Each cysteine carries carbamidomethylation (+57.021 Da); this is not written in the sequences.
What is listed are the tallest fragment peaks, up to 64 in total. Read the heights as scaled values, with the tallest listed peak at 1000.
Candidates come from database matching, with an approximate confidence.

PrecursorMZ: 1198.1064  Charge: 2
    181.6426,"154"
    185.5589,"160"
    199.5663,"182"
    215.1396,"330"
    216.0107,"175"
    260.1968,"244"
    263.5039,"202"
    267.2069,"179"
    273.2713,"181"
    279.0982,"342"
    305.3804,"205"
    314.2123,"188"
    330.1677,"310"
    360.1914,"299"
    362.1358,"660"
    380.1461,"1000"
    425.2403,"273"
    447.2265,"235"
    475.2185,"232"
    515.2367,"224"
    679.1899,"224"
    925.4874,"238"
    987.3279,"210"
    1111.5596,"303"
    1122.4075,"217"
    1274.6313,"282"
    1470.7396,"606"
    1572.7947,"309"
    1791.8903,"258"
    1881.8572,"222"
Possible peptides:
#1 YDTLIFATPVYWYNMSGILK | 0.90
Modified residues: none
Bonds covered: 6 of 19
Protein match: NADPH-dependent FMN reductase (Fjoh_1183, A5FKQ7)
Location: 66-85
Observed mass: 2394.198 Da
Order taken from the database: Y1-D2, L4-V10, Y13-I18, L19-K20
Peak identities:
| m/z | ion |
|---|---|
| 215.1396 | TL internal |
| 260.1968 | y2 |
| 279.0982 | b2 |
| 330.1677 | DTL internal |
| 360.1914 | PVY internal |
| 362.1358 | b3-H2O |
| 380.1461 | b3 |
| 475.2185 | b4-H2O |
| 925.4874 | y8 |
| 1111.5596 | y9 |
| 1274.6313 | y10 |
| 1470.7396 | b12 |

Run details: Material from Flavobacterium johnsoniae UW101 was analysed. Conditions of this sample: strain: UW101; extract: SDS-PAGE gel bands, trypsin digest. Peptides were generated by digestion with trypsin. MS/MS acquired on Orbitrap Fusion Lumos.